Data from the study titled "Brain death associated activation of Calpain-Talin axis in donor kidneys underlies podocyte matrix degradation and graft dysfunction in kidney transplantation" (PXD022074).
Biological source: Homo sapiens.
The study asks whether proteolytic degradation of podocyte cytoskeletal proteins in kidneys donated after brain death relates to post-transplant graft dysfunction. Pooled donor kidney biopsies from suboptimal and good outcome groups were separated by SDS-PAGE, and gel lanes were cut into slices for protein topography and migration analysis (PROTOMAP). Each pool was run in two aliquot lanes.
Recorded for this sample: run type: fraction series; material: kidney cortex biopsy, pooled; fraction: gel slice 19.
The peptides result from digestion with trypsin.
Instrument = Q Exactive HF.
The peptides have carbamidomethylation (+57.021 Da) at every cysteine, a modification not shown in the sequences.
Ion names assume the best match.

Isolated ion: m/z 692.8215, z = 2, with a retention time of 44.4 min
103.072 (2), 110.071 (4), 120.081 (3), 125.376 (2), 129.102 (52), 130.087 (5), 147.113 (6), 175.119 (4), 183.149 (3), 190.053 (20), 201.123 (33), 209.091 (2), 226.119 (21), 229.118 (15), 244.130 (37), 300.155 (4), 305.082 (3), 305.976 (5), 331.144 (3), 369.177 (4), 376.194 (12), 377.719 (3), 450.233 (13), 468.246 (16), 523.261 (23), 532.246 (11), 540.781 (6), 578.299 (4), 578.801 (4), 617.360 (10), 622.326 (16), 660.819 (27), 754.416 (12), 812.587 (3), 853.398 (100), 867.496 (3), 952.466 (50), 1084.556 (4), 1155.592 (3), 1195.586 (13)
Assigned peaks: {"y1": 175.119, "y4": 376.194, "y5": 523.261, "y6": 622.326, "y8": 853.398, "y9": 952.466, "y10++": 540.781, "y11": 1195.586, "b1": 190.053, "b2": 305.082, "b4": 532.246, "b3-CH4SO": 369.177, "b4-CH4SO": 468.246, "parent-CH4SO++": 660.819, "int. DK": 244.130, "int. VCA": 331.144, "immonium F": 120.081}
Possible sequences:
  (+42.01)-M(+15.99)DKVCAVFGGSR 0.99
Molecular formula: C57H93N17O19S2
Theoretical neutral mass: 1383.6275 Da
Precursor mass error: +0.7 ppm
Explained intensity: 62%
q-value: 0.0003
Neutral mass: 1383.628 Da
Order not shown by the fragments: C5-A6, G9-S11
Looks chimeric with: DLAGCIHGLSNVK [z=2] - y1 147.113, b2 229.118, b3 300.155, y6 617.360, y7 754.416, y10 1084.556, y11 1155.592